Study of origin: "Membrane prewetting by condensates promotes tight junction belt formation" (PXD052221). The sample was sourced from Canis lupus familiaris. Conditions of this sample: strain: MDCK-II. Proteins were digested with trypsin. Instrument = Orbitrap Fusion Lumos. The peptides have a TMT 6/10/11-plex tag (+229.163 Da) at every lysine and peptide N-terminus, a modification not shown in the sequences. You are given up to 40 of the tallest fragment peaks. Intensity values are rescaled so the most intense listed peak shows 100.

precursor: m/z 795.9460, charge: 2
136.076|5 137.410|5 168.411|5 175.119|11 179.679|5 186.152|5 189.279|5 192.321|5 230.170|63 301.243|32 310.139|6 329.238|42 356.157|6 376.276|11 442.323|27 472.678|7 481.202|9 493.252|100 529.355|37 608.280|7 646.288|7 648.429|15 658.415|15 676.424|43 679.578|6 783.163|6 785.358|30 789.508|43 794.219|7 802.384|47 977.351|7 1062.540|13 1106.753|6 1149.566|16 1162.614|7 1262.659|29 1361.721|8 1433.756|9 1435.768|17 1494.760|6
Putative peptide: VLSFIPPDGNFR
Certainty: 99%
Precursor mass error: +0.4 ppm; Explained intensity: 80%; Cleavages seen: 8 of 11; Species: Canis lupus; Stretches of unproven order: G9-F11
Marked peaks: 175.119 y1 | 230.170 whole tag | 301.243 a1 | 310.139 int PPD | 329.238 b1 | 442.323 b2 | 481.202 int PPDGN | 493.252 y4 | 529.355 b3 | 608.280 y5 | 648.429 a4 | 658.415 b4-H2O | 676.424 b4 | 785.358 y7-NH3 | 789.508 b5 | 802.384 y7 | 1062.540 y9 | 1149.566 y10 | 1262.659 y11